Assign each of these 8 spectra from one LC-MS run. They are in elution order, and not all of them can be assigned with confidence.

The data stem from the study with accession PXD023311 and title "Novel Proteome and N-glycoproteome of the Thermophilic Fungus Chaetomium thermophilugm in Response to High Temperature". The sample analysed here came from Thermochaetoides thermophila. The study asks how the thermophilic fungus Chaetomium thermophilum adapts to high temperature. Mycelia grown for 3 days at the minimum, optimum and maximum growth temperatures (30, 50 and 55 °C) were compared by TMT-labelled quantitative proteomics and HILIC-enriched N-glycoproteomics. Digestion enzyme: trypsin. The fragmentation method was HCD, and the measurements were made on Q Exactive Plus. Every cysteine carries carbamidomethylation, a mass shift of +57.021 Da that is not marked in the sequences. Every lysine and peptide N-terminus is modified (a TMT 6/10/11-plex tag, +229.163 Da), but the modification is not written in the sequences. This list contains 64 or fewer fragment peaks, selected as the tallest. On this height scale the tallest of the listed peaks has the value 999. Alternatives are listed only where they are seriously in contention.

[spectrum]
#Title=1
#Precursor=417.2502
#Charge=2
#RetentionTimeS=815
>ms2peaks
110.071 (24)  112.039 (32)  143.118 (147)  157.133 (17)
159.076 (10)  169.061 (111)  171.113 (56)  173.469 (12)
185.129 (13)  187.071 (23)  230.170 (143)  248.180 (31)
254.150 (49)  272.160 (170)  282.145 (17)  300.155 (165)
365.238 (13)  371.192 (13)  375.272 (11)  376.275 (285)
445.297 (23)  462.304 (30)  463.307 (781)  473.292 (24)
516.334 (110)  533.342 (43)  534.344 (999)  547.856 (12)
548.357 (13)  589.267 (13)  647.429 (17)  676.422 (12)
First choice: no confident match
Observed mass: 832.486 Da

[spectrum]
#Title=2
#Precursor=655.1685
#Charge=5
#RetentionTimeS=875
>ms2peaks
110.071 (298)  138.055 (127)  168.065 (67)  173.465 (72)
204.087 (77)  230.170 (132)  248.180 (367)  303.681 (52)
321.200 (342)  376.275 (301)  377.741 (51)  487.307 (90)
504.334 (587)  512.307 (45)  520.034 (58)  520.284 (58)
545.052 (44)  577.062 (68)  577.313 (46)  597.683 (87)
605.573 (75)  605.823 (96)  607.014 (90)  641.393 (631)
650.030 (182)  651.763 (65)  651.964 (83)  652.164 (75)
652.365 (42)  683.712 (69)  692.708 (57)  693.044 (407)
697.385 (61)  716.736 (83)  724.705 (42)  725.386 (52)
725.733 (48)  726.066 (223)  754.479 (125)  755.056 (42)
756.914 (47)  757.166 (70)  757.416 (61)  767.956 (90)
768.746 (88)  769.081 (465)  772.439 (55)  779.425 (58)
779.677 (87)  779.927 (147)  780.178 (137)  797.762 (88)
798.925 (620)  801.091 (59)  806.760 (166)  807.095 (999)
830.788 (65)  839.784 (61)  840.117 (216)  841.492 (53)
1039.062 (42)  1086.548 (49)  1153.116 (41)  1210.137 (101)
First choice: not identified
Observed mass: 3270.806 Da

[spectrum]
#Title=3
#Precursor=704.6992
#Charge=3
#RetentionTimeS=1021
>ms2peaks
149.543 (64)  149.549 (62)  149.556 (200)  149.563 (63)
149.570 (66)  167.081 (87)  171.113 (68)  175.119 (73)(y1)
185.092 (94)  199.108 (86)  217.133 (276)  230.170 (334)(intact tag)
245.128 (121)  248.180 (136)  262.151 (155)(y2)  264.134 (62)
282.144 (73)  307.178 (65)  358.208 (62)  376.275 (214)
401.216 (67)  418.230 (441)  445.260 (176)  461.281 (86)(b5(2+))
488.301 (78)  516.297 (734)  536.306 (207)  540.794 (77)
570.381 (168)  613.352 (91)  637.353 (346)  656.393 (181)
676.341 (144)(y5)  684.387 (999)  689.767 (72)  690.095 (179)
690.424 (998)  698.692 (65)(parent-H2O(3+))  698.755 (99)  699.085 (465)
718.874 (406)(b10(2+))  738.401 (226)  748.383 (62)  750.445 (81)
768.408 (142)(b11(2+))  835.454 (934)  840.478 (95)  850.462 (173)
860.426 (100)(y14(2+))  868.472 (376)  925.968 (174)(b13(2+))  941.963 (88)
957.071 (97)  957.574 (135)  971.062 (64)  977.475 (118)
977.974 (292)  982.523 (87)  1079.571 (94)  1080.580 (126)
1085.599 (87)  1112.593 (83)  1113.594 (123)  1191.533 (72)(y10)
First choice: YGGGKPSSEDVWESR
How sure: weak, 45%
Observed mass: 2111.076 Da

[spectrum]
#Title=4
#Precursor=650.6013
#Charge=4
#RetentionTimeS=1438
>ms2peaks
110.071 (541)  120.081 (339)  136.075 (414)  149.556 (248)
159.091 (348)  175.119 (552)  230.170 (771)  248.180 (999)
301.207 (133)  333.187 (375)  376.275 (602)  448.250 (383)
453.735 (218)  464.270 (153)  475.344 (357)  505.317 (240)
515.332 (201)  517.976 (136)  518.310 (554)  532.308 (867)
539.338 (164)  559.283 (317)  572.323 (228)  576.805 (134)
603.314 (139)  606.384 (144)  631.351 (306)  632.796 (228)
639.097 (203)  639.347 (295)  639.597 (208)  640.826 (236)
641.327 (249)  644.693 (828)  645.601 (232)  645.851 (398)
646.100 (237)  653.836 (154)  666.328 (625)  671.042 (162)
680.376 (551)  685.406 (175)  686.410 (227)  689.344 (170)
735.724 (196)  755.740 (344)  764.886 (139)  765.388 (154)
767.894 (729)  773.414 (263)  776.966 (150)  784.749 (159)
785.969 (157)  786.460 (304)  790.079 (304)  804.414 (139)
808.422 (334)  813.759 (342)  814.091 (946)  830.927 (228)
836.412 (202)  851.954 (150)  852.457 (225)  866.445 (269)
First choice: unknown
Observed mass: 2598.376 Da

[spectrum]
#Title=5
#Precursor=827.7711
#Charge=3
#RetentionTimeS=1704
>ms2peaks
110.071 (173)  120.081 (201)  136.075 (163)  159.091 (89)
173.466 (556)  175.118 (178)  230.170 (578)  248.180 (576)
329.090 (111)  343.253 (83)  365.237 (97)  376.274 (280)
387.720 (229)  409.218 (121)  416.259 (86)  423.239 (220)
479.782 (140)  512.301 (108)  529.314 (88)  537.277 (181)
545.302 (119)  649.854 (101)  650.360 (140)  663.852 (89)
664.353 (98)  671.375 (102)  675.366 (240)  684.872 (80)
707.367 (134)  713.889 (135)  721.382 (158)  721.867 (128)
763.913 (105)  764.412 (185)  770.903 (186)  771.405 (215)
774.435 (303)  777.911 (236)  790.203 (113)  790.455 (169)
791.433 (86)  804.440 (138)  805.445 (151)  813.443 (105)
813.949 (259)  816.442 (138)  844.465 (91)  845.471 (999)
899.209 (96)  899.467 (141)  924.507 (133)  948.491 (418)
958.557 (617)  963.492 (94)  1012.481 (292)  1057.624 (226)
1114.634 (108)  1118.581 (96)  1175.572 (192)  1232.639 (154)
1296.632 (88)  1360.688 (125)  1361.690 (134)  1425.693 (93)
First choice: no confident match
Observed mass: 2480.291 Da

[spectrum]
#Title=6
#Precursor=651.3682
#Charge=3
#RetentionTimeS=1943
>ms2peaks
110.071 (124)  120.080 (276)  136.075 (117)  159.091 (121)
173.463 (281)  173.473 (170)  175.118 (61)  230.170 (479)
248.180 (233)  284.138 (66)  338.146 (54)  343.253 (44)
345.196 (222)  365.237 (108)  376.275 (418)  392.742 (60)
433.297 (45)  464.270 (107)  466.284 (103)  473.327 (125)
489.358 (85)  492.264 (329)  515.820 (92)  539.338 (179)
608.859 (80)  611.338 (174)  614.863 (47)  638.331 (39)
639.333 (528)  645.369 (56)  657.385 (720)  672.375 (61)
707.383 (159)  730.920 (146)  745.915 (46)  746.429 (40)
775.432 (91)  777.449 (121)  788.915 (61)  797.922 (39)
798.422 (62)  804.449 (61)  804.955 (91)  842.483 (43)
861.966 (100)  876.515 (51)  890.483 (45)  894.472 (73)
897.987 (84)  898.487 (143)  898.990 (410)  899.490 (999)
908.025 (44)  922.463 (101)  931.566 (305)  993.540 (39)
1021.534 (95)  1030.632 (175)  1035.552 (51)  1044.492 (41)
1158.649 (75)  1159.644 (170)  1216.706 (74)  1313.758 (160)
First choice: unknown
Observed mass: 1951.083 Da

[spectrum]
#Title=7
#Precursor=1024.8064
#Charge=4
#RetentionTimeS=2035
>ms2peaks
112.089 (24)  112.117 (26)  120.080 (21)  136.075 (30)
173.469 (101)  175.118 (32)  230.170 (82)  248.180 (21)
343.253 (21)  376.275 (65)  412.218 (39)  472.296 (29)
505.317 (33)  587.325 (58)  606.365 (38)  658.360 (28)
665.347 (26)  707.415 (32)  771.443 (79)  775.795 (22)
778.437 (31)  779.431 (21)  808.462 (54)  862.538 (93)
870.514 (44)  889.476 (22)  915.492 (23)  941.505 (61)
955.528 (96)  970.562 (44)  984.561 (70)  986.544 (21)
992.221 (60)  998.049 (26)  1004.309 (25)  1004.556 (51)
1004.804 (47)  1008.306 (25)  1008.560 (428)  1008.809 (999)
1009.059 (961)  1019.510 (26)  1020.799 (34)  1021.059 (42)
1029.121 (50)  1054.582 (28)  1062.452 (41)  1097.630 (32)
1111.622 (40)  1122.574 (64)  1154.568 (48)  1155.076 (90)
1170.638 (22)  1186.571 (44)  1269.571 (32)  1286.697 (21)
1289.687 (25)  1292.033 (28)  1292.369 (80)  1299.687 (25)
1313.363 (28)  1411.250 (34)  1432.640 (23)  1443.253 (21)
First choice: unidentified
Observed mass: 4095.196 Da

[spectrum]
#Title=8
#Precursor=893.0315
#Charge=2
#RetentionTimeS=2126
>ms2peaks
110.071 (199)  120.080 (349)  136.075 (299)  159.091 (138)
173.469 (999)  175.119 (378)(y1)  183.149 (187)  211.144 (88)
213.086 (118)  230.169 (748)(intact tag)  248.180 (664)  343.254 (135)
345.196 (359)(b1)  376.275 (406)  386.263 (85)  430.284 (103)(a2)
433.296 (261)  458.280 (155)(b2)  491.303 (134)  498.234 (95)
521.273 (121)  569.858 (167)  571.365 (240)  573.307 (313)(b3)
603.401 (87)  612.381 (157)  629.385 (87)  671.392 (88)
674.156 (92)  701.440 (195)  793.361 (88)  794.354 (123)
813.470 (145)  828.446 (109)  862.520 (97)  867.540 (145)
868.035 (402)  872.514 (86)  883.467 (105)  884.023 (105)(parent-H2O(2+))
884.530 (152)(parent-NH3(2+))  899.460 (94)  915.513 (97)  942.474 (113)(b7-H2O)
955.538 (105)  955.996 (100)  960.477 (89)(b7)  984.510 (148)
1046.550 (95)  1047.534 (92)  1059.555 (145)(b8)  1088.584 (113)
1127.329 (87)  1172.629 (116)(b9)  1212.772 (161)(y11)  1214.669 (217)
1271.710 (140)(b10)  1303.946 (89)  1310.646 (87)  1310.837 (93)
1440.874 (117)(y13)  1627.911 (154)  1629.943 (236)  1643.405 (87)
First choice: DIDTQASVIVLLLR
How sure: moderate, 70%
Observed mass: 1784.048 Da